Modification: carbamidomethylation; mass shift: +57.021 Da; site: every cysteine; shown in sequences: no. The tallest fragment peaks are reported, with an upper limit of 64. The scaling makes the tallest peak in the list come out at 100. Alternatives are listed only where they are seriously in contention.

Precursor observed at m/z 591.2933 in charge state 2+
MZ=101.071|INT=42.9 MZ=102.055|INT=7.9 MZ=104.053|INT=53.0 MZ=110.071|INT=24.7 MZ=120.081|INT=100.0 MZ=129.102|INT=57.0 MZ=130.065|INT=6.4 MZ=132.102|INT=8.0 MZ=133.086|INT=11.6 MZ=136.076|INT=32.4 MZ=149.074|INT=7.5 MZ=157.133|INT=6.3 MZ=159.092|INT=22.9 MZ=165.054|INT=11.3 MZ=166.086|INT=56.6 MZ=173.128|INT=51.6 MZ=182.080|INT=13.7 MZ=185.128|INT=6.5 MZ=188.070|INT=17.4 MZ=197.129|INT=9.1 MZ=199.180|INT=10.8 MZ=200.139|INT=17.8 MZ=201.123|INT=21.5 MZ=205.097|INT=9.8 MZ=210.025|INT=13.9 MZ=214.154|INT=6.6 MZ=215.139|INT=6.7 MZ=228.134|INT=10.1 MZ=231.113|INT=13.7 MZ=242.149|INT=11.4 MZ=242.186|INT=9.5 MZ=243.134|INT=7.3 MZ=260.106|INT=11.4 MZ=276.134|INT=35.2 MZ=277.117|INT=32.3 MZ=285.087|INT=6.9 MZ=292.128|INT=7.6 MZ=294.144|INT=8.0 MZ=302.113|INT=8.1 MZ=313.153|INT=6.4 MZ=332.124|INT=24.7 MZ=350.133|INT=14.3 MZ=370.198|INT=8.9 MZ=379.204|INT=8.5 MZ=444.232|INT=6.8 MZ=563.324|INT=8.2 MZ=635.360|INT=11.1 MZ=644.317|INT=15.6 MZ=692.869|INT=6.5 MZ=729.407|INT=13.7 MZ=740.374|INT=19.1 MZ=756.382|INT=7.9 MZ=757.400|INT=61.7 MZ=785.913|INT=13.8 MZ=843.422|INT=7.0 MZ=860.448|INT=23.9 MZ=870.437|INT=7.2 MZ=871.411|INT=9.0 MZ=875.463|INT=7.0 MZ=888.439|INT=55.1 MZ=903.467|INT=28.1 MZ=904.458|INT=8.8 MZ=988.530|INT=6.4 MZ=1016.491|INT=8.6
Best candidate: QIRDMLMQF
Certainty: 98%
Modifications: none
Matched intensity: 50%
Bond coverage: 5 of 8
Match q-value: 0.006
Protein match: Dynamin-1 (DNM1, Q05193)
Order not shown by the fragments: Q1-I2, R3-M5
Interpreted peaks:
  166.09 y1 +F
  294.14 y2 +Q
  242.15 b2 +QI
  644.32 b5 +RDM
  757.40 b6 +L
  379.20 b6++
  888.44 b7 +M
  1016.49 b8 +Q
  276.13 y2-H2O
  277.12 y2-NH3
  740.37 b6-NH3
  370.20 b6-H2O++
  870.44 b7-H2O
  871.41 b7-NH3
  101.07 a1
  214.15 a2
  729.41 a6
  860.45 a7
  260.11 int(MQ)
  104.05 imm M
  120.08 imm F

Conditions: Species sampled: Homo sapiens. The sample: material: prefrontal cortex, sarkosyl-insoluble filament extract; clinical group: FTLD-TDP type C; extract: sarkosyl-insoluble, chymotrypsin digest; fraction: 2. The protease here was chymotrypsin. Instrument: Q Exactive Plus, HCD.